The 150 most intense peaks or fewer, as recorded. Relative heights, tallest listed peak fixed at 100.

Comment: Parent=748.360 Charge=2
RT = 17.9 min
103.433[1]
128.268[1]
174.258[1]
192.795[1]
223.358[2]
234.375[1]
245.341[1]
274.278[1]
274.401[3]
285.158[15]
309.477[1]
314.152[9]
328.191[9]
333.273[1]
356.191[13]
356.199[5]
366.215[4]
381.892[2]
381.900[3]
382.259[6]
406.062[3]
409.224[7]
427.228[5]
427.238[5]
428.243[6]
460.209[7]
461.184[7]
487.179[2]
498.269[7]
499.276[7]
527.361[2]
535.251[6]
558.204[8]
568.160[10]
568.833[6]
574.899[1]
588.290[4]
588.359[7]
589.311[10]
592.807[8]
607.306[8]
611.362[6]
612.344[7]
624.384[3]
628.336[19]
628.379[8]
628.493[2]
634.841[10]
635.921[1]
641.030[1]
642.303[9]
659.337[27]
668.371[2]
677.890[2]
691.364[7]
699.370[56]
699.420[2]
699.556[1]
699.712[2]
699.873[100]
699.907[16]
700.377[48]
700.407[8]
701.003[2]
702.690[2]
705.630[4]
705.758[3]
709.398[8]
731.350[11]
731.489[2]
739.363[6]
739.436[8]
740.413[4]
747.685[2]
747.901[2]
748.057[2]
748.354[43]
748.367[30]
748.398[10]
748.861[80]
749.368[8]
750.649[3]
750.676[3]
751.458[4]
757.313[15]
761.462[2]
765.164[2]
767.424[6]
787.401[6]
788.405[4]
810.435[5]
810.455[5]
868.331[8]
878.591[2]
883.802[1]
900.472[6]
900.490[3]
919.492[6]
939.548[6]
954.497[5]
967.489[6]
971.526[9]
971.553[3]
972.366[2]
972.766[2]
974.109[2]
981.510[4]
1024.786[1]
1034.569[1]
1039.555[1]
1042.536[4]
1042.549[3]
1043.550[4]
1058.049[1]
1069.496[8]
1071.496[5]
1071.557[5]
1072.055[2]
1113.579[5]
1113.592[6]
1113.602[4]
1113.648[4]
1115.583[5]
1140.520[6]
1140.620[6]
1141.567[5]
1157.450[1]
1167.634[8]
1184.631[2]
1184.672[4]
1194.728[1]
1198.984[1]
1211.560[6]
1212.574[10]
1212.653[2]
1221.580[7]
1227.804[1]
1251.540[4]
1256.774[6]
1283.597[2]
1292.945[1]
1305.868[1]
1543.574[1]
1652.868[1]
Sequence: AAAAAAALQAKS[+79.9663]DEK
Certainty: high
Also possible: nothing close
Modifications: phosphorylation on S12
Formula: C59H103N18O25P
Calculated mass: 1494.7079 Da
Bonds covered: 7 of 14
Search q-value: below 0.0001
Protein's organism: Homo sapiens
Neutral mass: 1494.705 Da
Residues whose order the peaks leave open: K11-K15
Peak labels: y6 = 757.31; y9 = 1069.50; y9++ = 535.25; y10 = 1140.52; y11 = 1211.56; b4 = 285.16; b5 = 356.19; b6 = 427.23; b7 = 498.27; b8 = 611.36; b10 = 810.46; y4-H3PO4 = 460.21; y5-H3PO4 = 588.29; y6-H3PO4 = 659.34; y7-H3PO4 = 787.40; y7-NH3 = 868.33; y8-H3PO4 = 900.47; y9-H3PO4 = 971.53; y10-H3PO4 = 1042.55; y11-H3PO4 = 1113.59; y12-H3PO4 = 1184.63; y12-H3PO4++ = 592.81; y13-H3PO4++ = 628.34; b6-H2O = 409.22; precursor-H3PO4++ = 699.37; precursor-H2O++ = 739.36; precursor++ = 748.37; y7-H3PO4 isotope = 788.41; y10-H3PO4 isotope = 1043.55

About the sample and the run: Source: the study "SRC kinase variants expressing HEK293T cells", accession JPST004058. Organism of origin: Homo sapiens. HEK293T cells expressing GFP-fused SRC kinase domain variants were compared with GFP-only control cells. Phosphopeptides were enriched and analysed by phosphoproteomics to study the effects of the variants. Recorded for this sample: strain: HEK293T; material: cell lysate; extract: TiO2 phosphopeptide enrichment. The enzyme used for digestion was trypsin.